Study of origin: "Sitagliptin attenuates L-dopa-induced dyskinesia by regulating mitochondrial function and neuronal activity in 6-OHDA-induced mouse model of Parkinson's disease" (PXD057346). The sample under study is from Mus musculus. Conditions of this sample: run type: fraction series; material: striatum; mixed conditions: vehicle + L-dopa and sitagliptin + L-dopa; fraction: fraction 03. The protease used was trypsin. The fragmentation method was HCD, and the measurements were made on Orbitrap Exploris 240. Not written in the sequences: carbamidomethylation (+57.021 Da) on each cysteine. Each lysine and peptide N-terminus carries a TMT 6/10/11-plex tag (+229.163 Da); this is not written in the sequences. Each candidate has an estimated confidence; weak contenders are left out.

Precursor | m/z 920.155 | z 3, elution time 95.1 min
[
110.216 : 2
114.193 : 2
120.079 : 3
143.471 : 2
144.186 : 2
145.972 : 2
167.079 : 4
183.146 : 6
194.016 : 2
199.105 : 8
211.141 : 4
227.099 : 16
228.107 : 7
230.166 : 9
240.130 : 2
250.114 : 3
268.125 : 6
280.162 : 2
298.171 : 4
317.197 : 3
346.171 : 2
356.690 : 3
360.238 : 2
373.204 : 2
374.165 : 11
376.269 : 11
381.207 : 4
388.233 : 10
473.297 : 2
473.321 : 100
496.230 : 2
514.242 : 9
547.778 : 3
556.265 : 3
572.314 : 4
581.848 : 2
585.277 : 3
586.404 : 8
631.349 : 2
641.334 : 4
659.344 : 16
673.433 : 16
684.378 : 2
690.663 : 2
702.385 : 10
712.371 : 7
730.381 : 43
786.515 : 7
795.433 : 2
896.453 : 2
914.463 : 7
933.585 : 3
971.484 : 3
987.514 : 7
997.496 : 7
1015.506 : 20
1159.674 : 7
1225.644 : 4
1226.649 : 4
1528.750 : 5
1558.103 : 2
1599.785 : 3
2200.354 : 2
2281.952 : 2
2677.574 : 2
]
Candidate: SAPSSAPSTPLSTDAPEFLSIPK - very strong
Mods: only the fixed ones
Molecular formula: C118[13C]8H202N26[15N]2O40
Calculated monoisotopic mass: 2757.4842 Da
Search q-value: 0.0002
Species: Mus musculus
Annotation: 473.32 (y2); 730.38 (b6); 1015.51 (b9); 227.10 (int(PE)); 659.34 (b5); 673.43 (y4); 374.17 (int(PEF)); 376.27 (y1); 702.39 (a6); 388.23 (b2); 230.17 (tag ion); 514.24 (int(PLSTD)); 586.40 (y3); 199.11 (int(TP)); 914.46 (b8); 1159.67 (y8); 997.50 (b9-H2O); 712.37 (b6-H2O); 987.51 (a9); 786.52 (y5); 183.15 (int(PL-CO)); 1528.75 (b14); 572.31 (b4); 298.17 (int(PLS)); 211.14 (int(PL)); 641.33 (b5-H2O); 1226.65 (b11 iso1); 1225.64 (b11); 120.08 (imm F); 933.59 (y6); 317.20 (b1); 1599.79 (b15); 585.28 (int(PLSTDA)); 631.35 (a5); 896.45 (b8-H2O); 360.24 (a2); 280.16 (int(PLS-H2O))